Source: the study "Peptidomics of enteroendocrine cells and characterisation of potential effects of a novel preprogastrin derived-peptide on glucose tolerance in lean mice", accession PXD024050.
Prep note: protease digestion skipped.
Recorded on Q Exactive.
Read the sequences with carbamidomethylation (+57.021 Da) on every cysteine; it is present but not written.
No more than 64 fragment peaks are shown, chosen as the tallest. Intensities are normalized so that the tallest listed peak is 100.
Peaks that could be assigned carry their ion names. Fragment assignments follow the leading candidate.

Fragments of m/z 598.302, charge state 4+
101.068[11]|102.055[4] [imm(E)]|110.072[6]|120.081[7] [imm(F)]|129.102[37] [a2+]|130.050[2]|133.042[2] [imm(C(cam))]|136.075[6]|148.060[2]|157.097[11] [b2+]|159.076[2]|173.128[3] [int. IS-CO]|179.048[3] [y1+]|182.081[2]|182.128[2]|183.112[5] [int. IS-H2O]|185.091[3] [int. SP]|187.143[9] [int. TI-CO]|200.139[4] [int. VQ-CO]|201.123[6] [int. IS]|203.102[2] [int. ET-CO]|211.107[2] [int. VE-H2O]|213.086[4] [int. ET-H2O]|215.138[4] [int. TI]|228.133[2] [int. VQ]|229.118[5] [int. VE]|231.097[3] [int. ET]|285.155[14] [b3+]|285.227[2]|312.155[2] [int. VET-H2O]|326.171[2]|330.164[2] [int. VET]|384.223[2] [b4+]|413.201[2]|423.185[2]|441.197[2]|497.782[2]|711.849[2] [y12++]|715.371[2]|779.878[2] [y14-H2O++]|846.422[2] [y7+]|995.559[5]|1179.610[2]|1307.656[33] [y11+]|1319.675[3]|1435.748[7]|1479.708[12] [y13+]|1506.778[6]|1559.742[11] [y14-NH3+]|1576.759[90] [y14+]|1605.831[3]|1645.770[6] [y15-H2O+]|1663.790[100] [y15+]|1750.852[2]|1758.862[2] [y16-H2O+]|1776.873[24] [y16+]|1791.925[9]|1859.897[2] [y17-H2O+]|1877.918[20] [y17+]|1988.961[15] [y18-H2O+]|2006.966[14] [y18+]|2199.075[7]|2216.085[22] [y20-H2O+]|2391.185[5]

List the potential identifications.
GVQVETISPGDGRTFPKRGQTC
Confidence: very strong, 99%

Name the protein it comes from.
Peptidyl-prolyl cis-trans isomerase FKBP1A (Fkbp1a, P26883), residues 2 to 23.

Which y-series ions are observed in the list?
y1, y7, y11, y12, y13, y14, y15, y16, y17 and y18.

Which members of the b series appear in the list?
b2, b3 and b4.

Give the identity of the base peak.
m/z 1663.790 is identified as y15+, representing the last 15 residues (SPGDGRTFPKRGQTC), charge 1+.